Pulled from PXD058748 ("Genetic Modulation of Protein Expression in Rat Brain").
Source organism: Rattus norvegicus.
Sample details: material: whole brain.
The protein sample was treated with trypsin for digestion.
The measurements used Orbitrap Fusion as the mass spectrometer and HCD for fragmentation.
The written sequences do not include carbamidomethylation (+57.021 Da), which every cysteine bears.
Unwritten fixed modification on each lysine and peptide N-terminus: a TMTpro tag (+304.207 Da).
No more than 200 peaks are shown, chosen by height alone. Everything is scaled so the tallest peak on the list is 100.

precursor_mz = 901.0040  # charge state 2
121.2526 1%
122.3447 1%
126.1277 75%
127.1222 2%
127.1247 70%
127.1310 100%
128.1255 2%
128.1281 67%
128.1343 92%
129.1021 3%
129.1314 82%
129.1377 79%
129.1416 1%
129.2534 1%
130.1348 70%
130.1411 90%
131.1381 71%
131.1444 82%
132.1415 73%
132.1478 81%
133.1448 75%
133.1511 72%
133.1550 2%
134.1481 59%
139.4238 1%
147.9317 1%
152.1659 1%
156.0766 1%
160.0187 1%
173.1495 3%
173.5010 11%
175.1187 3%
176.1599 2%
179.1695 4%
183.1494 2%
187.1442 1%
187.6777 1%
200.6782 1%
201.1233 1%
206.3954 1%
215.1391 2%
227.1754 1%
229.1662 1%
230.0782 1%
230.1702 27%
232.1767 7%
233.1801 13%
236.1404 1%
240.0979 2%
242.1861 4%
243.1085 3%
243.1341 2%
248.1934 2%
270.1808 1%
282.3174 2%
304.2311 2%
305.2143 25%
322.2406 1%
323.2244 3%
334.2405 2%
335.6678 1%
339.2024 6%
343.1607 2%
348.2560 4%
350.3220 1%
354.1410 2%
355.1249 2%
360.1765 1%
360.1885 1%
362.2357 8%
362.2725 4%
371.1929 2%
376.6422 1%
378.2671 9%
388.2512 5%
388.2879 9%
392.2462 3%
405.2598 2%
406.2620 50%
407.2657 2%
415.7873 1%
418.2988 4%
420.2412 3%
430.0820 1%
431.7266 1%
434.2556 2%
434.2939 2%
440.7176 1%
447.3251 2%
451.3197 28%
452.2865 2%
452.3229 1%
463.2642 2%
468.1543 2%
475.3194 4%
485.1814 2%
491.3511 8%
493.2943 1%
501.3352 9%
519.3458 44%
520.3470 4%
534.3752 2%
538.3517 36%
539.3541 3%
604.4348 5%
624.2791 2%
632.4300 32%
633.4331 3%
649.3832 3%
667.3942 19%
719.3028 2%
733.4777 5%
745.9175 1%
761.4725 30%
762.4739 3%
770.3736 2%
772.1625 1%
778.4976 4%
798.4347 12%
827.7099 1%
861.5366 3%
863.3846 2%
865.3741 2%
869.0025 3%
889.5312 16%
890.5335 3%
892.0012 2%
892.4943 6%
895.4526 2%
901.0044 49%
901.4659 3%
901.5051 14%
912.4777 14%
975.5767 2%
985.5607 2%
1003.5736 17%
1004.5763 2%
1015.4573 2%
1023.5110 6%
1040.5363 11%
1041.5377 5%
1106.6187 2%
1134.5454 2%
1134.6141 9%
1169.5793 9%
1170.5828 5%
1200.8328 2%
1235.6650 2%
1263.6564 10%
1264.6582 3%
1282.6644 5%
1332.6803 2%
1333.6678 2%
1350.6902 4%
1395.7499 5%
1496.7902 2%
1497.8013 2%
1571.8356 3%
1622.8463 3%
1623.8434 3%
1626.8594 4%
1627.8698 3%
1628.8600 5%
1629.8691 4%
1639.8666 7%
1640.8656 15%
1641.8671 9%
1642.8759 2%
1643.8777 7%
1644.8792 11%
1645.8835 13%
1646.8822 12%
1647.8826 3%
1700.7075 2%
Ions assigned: 451.32 y1 +K, 538.35 y2 +S, 667.39 y3 +E, 798.43 y4 +M, 912.48 y5 +N, 1040.54 y6 +Q, 1169.58 y7 +E, 1282.66 y8 +L, 1395.75 y9 +L, 406.26 b1 +T, 519.35 b2 +L, 632.43 b3 +L, 761.47 b4 +E, 889.53 b5 +Q, 1003.57 b6 +N, 1134.61 b7 +M, 1263.66 b8 +E, 1350.69 b9 +S, 434.29 y1-NH3, 649.38 y3-H2O, 895.45 y5-NH3, 1023.51 y6-NH3, 501.34 b2-H2O, 985.56 b6-H2O, 1332.68 b9-H2O, 1333.67 b9-NH3, 378.27 a1, 491.35 a2, 604.43 a3, 733.48 a4, 861.54 a5, 975.58 a6, 1106.62 a7, 1235.67 a8, 892.00 parent-H2O(2+), 892.49 parent-NH3(2+), 901.00 parent(2+), 215.14 LE-CO internal, 227.18 LL internal, 243.11 QN internal, 243.13 LE internal, 371.19 LEQ internal, 305.21 whole tag, 126.13 tag reporter, 127.12 tag reporter, 127.12 tag reporter, 127.13 tag reporter, 128.13 tag reporter, 128.13 tag reporter, 128.13 tag reporter, 129.13 tag reporter, 129.14 tag reporter, 129.14 tag reporter, 130.13 tag reporter, 130.14 tag reporter, 131.14 tag reporter, 131.14 tag reporter, 132.14 tag reporter, 132.15 tag reporter, 133.14 tag reporter, 133.15 tag reporter, 133.16 tag reporter, 134.15 tag reporter, 407.27 b1 isotope, 452.32 y1 isotope, 520.35 b2 isotope, 539.35 y2 isotope, 633.43 b3 isotope, 762.47 b4 isotope, 890.53 b5 isotope, 901.51 parent(2+) isotope, 1004.58 b6 isotope, 1041.54 y6 isotope, 1170.58 y7 isotope, 1264.66 b8 isotope
Putative peptide: TLLEQNMESK (confidence 99%)
Monoisotopic mass: 1799.9948 Da; Matched intensity: 85%; Bond coverage: 9 of 9; Order not fixed by the main ion series: none